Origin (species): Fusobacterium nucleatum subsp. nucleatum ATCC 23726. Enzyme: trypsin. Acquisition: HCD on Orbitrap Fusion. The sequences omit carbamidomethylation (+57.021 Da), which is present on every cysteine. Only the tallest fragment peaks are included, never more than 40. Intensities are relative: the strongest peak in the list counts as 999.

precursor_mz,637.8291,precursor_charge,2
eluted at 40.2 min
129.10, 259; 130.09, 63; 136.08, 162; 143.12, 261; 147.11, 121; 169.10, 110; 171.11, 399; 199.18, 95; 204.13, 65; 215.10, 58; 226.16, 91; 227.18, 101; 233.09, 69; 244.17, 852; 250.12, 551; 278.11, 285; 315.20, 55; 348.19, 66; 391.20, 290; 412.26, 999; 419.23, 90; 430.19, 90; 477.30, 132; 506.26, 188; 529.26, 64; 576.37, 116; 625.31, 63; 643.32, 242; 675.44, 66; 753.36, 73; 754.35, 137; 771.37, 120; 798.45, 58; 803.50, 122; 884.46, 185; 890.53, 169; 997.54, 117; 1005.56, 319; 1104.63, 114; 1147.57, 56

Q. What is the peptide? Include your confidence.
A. NYLIQHSAGSGK
Chance of being right: 99%

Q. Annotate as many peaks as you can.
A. y1+ at 147.11; y2+ at 204.13; y4+ at 348.19; y5+ at 419.23; y6+ at 506.26; y7+ at 643.32; y8+ at 771.37; y9+ at 884.46; y10+ at 997.54; b2+ at 278.11; b3+ at 391.20; y1-H2O+ at 129.10; y1-NH3+ at 130.09; y7-H2O+ at 625.31; y8-H2O+ at 753.36; y8-NH3+ at 754.35; a2+ at 250.12; immonium Y at 136.08

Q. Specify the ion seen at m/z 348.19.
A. m/z 348.19: y4+, the last 4 residues (GSGK), charge 1+.